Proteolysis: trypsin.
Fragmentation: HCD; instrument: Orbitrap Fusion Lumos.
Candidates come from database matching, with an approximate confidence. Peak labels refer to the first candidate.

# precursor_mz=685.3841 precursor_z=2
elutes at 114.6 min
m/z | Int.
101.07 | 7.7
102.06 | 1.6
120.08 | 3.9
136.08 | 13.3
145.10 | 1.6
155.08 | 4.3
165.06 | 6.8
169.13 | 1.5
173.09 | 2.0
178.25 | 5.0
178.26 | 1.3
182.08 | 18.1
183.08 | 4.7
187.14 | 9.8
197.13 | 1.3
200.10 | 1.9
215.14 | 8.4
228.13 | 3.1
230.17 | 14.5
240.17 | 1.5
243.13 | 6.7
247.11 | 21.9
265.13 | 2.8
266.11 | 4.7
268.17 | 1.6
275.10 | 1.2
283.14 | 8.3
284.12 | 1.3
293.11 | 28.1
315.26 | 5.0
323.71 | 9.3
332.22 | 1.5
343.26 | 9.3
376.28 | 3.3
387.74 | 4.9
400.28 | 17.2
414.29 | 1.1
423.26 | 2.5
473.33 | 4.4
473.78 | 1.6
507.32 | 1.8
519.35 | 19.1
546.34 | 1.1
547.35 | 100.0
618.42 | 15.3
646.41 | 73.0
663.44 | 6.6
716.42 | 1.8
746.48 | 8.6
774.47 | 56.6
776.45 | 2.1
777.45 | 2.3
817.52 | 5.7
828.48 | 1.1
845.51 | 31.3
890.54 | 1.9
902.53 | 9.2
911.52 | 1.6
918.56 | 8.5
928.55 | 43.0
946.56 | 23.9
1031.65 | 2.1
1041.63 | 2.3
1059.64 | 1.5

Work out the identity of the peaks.
ion	m/z
y1 +Y	182.08
b1 +[TMT6plex]-L	343.26
b2 +G	400.28
b3 +F	547.35
b4 +V	646.41
b5 +Q	774.47
b6 +A	845.51
b7 +T	946.56
b8 +I	1059.64
y2-H2O	293.11
b6-NH3	828.48
b7-H2O	928.55
b8-H2O	1041.63
a1	315.26
a3	519.35
a4	618.42
a5	746.48
a6	817.52
a7	918.56
a8	1031.65
int. AT-CO	145.10
int. AT-H2O	155.08
int. AT	173.09
int. TI-CO	187.14
int. TI-H2O	197.13
int. QA	200.10
int. TI	215.14
int. VQ	228.13
int. IE	243.13
Imm-Q	101.07
Imm-E	102.06
Imm-F	120.08
Imm-Y	136.08
whole tag	230.17

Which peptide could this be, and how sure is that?
[TMT6plex]-LGFVQATIEY 0.99

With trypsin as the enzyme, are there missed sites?
Missed sites: 0.

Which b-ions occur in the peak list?
b1, b2, b3, b4, b5, b6, b7 and b8.